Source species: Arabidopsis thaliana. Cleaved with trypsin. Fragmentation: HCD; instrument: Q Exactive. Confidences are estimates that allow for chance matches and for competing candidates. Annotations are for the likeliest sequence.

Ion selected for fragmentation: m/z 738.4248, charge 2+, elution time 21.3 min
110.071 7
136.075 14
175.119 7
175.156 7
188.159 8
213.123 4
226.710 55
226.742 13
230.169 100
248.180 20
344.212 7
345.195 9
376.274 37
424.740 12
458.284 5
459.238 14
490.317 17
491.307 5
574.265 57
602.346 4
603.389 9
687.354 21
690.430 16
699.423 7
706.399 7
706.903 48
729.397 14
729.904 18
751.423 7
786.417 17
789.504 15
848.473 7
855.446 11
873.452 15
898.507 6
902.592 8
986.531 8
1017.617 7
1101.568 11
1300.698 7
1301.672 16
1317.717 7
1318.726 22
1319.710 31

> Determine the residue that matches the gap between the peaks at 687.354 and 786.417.
The residue matching the gap of 99.063 is valine (V), residue mass 99.068.

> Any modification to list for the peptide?
Yes (a TMT 6/10/11-plex tag on the N-terminus and a TMT 6/10/11-plex tag on K9).

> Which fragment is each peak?
y1 +K(+229.16) at 376.274, y2 +N at 490.317, y4 +SL at 690.430, y5 +V at 789.504, y6 +I at 902.592, y7 +D at 1017.617, b1 +(+229.16)-N at 344.212, b2 +D at 459.238, b3 +D at 574.265, b4 +I at 687.354, b5 +V at 786.417, b6 +S at 873.452, b7 +L at 986.531, b6-18 at 855.446, precursor-17(2+) at 729.904, whole tag at 230.169

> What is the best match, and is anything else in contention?
(+229.16)-NDDIVSLNK(+229.16) (firm, 99%)

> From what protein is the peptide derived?
Neurochondrin family protein (At4g32050, A0A654FUU3), residues 41 to 49 (not unique: other genes encoding it, 5).